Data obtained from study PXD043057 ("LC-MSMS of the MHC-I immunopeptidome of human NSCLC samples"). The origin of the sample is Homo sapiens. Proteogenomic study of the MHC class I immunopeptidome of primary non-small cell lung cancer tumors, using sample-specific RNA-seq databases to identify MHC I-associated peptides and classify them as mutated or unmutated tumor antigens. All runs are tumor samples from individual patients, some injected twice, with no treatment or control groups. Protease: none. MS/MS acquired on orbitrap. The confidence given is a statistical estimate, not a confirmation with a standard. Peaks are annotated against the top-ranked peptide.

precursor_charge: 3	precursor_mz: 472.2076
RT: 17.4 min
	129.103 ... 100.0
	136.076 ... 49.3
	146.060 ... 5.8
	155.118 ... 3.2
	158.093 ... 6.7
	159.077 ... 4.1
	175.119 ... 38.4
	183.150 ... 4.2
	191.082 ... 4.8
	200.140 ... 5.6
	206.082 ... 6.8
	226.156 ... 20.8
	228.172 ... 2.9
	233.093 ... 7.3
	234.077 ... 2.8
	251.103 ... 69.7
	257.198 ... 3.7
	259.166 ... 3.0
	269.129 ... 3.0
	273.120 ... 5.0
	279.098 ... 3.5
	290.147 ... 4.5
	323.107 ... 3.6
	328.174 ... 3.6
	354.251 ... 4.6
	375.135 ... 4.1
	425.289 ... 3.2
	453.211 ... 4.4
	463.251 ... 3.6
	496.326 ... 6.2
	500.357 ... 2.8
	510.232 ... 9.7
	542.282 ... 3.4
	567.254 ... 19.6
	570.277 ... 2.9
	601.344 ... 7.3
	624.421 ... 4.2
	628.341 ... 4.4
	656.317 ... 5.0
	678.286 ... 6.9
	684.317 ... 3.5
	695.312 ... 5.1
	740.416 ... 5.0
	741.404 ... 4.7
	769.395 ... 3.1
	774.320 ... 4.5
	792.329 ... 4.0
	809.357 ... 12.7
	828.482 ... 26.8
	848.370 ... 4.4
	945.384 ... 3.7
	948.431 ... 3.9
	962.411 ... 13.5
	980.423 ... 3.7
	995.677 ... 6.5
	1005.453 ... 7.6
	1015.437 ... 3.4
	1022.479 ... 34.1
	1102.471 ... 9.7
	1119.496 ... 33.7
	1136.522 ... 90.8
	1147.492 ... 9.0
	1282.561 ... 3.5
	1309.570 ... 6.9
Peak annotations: 175.119 -> y1 | 290.147 -> y2 | 453.211 -> y3 | 510.232 -> y4 | 567.254 -> y5 | 695.312 -> y6 | 809.357 -> y7 | 1022.479 -> y9 | 1136.522 -> y10 | 279.098 -> b2 | 848.370 -> b7 | 962.411 -> b9 | 158.093 -> y1-NH3 | 273.120 -> y2-NH3 | 678.286 -> y6-NH3 | 792.329 -> y7-NH3 | 948.431 -> y8-NH3 | 1005.453 -> y9-NH3 | 1119.496 -> y10-NH3 | 1282.561 -> y11-NH3 | 375.135 -> b3-H2O | 945.384 -> b9-NH3 | 251.103 -> a2 | 328.174 -> internal NGR | 136.076 -> imm(Y)
Peptide candidates: {"DYNGRNQGGYDR": "firm, 99%"}
Mods: none | Chemical formula: C57H83N21O22 | Monoisotopic mass: 1413.6022 Da | Precursor error: -0.8 ppm | Intensity explained: 58% | Backbone bonds with an ion: 9 of 11 | Protein match: RNA-binding protein 3 (RBM3, P98179) | Residues: 134-145 | Order not fixed by the main ion series: D1-Y2, G4-R5